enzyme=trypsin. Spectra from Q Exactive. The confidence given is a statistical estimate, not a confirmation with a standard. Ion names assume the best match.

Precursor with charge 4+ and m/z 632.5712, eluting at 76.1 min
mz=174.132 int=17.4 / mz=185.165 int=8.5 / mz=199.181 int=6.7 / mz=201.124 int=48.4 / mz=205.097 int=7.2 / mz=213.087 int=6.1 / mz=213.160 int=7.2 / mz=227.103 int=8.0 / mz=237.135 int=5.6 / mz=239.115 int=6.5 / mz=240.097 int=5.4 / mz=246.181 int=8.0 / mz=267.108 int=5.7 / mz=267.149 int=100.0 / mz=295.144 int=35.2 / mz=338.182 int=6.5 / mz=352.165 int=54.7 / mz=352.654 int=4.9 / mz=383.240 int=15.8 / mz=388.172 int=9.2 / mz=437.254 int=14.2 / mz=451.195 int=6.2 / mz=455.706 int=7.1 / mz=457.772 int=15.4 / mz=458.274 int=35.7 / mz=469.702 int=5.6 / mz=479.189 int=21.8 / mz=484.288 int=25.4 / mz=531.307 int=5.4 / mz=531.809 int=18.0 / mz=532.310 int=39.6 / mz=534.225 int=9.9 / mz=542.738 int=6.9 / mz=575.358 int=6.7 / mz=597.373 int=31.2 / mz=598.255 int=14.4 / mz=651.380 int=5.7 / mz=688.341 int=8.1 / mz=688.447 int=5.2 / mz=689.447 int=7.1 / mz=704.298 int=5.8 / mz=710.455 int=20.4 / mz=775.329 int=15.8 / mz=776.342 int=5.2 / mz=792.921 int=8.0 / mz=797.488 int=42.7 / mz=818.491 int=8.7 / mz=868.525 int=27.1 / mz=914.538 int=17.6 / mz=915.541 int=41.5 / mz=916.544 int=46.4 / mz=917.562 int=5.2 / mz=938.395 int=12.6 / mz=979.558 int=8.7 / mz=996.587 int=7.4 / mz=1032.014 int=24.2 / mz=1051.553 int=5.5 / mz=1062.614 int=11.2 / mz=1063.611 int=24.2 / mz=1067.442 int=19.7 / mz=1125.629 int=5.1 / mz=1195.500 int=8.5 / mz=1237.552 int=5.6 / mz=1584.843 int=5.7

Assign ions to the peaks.
mz,ion
246.181,y2 +VK
383.240,y3 +H
484.288,y4 +T
597.373,y5 +L
710.455,y6 +L
797.488,y7 +S
868.525,y8 +A
996.587,y9 +Q
1125.629,y10 +E
1584.843,y14
792.921,y14++
1032.014,y18++
688.341,y18+++
295.144,b2 +FF
352.165,b3 +G
979.558,y9-NH3
267.149,a2
201.124,int(SL)
205.097,int(FG)
213.087,int(PD)
237.135,int(HV)
239.115,int(TH)
267.108,int(EH)
338.182,int(THV)
479.189,int(PDEH)
704.298,int(PDEHPQ)

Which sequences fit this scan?
FFGLPDEHPQAYEQASLLTHVK [99%]